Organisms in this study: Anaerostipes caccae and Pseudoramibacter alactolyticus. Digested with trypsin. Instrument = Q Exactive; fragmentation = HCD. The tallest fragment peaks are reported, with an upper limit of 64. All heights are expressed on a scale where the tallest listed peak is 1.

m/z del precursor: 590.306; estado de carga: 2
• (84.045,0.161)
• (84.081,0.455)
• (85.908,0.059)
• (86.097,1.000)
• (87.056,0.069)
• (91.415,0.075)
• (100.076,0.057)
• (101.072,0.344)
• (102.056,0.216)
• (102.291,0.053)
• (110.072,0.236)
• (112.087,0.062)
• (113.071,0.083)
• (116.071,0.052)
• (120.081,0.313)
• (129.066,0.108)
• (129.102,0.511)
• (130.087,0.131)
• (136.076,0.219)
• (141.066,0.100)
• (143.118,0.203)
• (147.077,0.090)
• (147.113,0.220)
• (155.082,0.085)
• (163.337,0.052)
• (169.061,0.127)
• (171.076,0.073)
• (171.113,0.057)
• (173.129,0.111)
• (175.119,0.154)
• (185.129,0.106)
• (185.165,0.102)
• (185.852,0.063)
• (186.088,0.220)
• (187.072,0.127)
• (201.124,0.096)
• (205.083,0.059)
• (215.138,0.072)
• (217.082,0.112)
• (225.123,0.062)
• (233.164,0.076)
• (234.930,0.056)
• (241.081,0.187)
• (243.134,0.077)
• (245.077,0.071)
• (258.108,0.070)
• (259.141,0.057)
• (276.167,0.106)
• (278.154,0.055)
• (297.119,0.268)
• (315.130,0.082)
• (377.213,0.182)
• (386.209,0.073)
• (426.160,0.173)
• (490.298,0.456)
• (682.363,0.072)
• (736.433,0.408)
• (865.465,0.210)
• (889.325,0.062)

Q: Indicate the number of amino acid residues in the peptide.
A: Its length is 10 residues.

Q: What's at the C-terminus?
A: Arginine, i.e. R.

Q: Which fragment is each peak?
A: {"175.12": "y1 +R", "276.17": "y2 +T", "377.21": "y3 +T", "490.30": "y4 +L", "736.43": "y6 +FV", "187.07": "b2 +EG", "315.13": "b3 +Q", "259.14": "y2-NH3", "169.06": "b2-H2O", "297.12": "b3-H2O", "426.16": "b4-H2O", "102.06": "a1", "186.09": "internal GQ", "215.14": "internal LT", "258.11": "internal QE", "84.05": "imm(E-H2O)", "86.10": "imm(L/I)", "101.07": "imm(Q)", "112.09": "imm(R-NH3)", "120.08": "imm(F)"}

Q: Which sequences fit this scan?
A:
- EGQEFVLTTR - 99%

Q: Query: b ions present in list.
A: b2 and b3.

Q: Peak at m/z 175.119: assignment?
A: Identity of m/z 175.119: y1 - the last residue (R), charge 1+.